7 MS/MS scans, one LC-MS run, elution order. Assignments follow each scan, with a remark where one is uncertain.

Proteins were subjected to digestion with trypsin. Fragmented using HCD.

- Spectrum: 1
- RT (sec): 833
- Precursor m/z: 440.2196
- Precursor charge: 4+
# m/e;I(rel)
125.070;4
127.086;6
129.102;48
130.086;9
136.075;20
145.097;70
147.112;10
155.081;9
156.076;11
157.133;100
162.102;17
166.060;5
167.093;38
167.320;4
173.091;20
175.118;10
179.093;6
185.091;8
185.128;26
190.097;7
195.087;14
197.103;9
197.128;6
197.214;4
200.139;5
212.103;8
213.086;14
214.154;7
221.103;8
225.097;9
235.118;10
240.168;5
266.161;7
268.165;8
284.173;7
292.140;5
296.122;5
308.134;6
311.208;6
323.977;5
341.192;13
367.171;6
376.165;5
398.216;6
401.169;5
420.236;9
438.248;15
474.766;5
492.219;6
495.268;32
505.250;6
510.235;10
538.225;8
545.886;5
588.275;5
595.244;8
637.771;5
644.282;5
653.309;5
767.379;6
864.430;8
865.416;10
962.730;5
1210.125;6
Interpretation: ALTAPDTSHPNGTPNHK (prob. 75%); alternatively ALTAPDTSHPNGTPGH[Carbamidomethyl]K (prob. 10%)
More than one sequence is compatible with the scan.
Assignments under the best match: 129.10 (y_1-H2O+), 130.09 (y_1-NH3+), 147.11 (y_1+), 157.13 (a_2+), 185.13 (b_2+), 266.16 (y_2-H2O+), 268.17 (b_3-H2O+), 284.17 (y_2+), 398.22 (y_3+), 401.17 (internal PDTS), 495.27 (y_4+), 538.23 (internal PDTSH), 644.28 (y_12-NH3++), 767.38 (y_7+), 864.43 (y_8+)

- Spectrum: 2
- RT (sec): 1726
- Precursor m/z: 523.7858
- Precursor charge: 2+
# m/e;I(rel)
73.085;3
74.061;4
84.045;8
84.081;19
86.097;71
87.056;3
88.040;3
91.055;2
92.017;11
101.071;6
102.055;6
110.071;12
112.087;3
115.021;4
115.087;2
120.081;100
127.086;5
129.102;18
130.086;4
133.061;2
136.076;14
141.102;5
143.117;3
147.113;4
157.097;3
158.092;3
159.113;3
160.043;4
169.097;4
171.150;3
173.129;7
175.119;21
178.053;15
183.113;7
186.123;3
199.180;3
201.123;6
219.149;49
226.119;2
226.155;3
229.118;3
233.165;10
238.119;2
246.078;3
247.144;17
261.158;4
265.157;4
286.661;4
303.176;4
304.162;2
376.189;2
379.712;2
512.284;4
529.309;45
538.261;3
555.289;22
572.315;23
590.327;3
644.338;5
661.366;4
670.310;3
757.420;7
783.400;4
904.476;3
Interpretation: unidentified

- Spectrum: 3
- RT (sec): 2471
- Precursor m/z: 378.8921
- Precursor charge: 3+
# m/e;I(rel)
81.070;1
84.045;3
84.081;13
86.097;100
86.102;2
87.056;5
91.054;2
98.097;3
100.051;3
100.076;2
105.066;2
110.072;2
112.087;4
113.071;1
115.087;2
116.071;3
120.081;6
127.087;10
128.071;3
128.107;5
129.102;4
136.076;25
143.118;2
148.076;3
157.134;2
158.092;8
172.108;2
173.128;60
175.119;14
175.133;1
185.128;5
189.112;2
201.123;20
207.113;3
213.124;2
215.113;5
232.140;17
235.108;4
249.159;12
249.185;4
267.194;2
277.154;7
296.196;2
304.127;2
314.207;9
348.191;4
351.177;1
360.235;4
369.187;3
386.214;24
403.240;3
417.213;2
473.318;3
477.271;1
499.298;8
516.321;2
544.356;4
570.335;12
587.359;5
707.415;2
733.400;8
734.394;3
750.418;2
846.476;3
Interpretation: NSIIYALKGR (prob. 40%); alternatively NSILYALKGR (prob. 40%)
Leucine and isoleucine cannot be told apart here.
Assignments under the best match: 84.08 (immonium K-NH3), 86.10 (immonium L/I), 87.06 (a_1+), 112.09 (immonium R-NH3), 136.08 (immonium Y), 158.09 (y_1-NH3+), 172.11 (y_3-NH3++), 175.12 (y_1+), 215.11 (y_2-NH3+), 232.14 (y_2+), 296.20 (internal SII-H2O), 314.21 (internal SII), 348.19 (internal IYA), 360.24 (y_3+), 473.32 (y_4+), 477.27 (internal SIIY), 544.36 (y_5+), 707.42 (y_6+)

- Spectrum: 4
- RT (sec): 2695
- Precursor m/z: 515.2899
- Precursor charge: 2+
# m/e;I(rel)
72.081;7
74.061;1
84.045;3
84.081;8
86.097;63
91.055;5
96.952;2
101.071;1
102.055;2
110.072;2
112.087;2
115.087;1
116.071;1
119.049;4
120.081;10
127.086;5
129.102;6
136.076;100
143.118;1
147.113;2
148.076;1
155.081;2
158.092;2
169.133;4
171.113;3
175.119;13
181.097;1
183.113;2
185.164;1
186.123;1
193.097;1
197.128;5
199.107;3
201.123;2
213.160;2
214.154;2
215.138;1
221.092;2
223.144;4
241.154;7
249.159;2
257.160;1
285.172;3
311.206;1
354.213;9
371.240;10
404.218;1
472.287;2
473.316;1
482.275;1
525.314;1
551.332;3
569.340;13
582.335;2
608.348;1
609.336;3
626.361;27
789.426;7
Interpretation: [Formyl]-VLYGPTPVR (prob. 90%)
Modifications: formylation on the N-terminus
Assignments: 72.08 (immonium V), 74.06 (immonium T), 86.10 (immonium L/I), 112.09 (immonium R-NH3), 127.09 (internal GP-CO), 136.08 (immonium Y), 155.08 (internal GP), 158.09 (y_1-NH3+), 169.13 (internal PV-CO), 171.11 (internal PT-CO), 175.12 (y_1+), 181.10 (internal PT-H2O), 193.10 (internal YG-CO), 197.13 (internal PV), 199.11 (internal PT), 213.16 (a_2+), 221.09 (internal YG), 223.14 (b_2-H2O+), 241.15 (b_2+), 257.16 (y_2-NH3+), 285.17 (y_5++), 354.21 (y_3-NH3+), 371.24 (y_3+), 404.22 (b_3+), 472.29 (y_4+), 551.33 (y_5-H2O+), 569.34 (y_5+), 608.35 (y_6-H2O+), 609.34 (y_6-NH3+), 626.36 (y_6+), 789.43 (y_7+)

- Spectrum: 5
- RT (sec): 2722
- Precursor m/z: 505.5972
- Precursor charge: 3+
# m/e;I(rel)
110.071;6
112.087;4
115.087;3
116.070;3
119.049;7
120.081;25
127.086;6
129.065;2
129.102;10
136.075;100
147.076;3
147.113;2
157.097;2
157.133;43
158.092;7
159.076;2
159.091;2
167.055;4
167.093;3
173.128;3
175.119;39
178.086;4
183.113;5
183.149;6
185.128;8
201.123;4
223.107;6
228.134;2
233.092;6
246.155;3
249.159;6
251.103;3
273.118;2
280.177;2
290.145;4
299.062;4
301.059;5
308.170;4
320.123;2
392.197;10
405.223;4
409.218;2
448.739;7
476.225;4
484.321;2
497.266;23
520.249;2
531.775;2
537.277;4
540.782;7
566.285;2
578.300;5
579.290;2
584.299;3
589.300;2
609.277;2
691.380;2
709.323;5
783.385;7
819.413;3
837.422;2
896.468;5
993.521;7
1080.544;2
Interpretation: ALYSSPIH[Carbamidomethyl]IWDR (prob. 90%)
Modifications: carbamidomethylation on H8
Assignments: 110.07 (immonium H), 112.09 (immonium R-NH3), 136.08 (immonium Y), 157.13 (a_2+), 158.09 (y_1-NH3+), 159.09 (immonium W), 175.12 (y_1+), 185.13 (b_2+), 223.11 (internal YS-CO), 233.09 (internal YS-H2O), 251.10 (internal YS), 273.12 (y_2-NH3+), 280.18 (internal IH[Carbamidomethyl]-CO), 290.15 (y_2+), 308.17 (internal IH[Carbamidomethyl]), 392.20 (y_5++), 405.22 (internal PIH[Carbamidomethyl]), 448.74 (y_6++), 476.23 (y_3+), 497.27 (y_7++), 531.78 (y_8-H2O++), 540.78 (y_8++), 584.30 (y_9++), 589.30 (y_4+), 609.28 (internal H[Carbamidomethyl]IWD), 783.39 (y_5+), 819.41 (internal PIH[Carbamidomethyl]IWD), 896.47 (y_6+), 993.52 (y_7+), 1080.54 (y_8+)

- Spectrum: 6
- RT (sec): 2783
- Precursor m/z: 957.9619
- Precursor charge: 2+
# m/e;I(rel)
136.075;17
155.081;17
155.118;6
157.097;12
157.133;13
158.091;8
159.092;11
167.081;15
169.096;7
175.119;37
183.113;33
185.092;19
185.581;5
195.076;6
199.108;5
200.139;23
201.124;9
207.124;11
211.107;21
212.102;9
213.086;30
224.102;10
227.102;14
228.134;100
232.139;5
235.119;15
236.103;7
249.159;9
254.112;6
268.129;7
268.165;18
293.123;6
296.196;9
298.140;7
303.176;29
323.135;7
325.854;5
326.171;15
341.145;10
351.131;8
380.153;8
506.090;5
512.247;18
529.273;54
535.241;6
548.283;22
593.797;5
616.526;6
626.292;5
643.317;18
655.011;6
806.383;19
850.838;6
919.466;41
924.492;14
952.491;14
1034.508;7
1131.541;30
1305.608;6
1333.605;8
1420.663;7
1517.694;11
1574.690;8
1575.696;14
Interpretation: LNIGPS[Formyl]SSPDIYNPEAGR (prob. 35%); alternatively LNIGPSSS[Formyl]PDIYNPEAGR (prob. 30%); alternatively LNIGPSS[Formyl]SPDIYNPEAGR (prob. 25%)
The doubt is over which residue is modified.
Assignments under the best match: 136.08 (immonium Y), 155.08 (internal GP), 157.10 (internal SP-CO), 158.09 (y_1-NH3+), 167.08 (internal SP-H2O), 175.12 (y_1+), 185.09 (internal SP), 195.08 (internal PS[Formyl]-H2O), 199.11 (internal PE-CO), 200.14 (a_2+), 211.11 (b_2-NH3+), 212.10 (internal NP), 213.09 (internal PS[Formyl]), 227.10 (internal PE), 228.13 (b_2+), 232.14 (y_2+), 268.17 (internal IGP), 298.14 (internal PEA), 303.18 (y_3+), 323.14 (internal NPE-H2O), 326.17 (internal PDI), 341.15 (internal NPE), 512.25 (y_5-NH3+), 529.27 (y_5+), 626.29 (y_6-NH3+), 643.32 (y_6+), 806.38 (y_7+), 919.47 (y_8+), 1131.54 (y_10+), 1305.61 (y_12+), 1517.69 (y_14+), 1574.69 (y_15+), 1575.70 (y_15+ M+1)

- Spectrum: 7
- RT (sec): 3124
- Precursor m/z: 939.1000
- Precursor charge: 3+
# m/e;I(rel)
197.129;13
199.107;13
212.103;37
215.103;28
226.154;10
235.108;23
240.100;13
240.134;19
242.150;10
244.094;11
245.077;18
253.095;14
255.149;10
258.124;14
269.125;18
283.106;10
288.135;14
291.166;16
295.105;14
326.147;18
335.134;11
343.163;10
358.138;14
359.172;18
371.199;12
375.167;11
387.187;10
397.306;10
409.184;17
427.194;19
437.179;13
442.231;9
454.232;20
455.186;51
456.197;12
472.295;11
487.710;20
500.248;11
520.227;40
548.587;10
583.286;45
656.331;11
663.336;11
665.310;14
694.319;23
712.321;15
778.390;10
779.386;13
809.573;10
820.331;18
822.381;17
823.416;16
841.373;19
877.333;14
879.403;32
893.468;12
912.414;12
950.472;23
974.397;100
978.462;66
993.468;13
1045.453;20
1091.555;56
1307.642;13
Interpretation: DVVGAQHDGVIFSSTWAAPGGGGEKEED (prob. 90%)
Modifications: none
Assignments: 212.10 (internal PGG), 215.10 (b_2+), 240.13 (internal AAP), 244.09 (internal GGE), 245.08 (y_2-H2O+), 269.13 (internal PGGG), 326.15 (internal PGGGG), 359.17 (internal TWA), 371.20 (b_4+), 375.17 (internal STW), 387.19 (internal EKE), 409.18 (internal HDGV), 442.23 (b_5+), 487.71 (y_10++), 520.23 (y_4+), 663.34 (b_13++), 820.33 (y_8+), 822.38 (b_8+), 879.40 (b_9+), 950.47 (a_10+), 974.40 (y_10+), 978.46 (b_10+), 1045.45 (y_11+), 1091.56 (b_11+), 1307.64 (b_13-H2O+)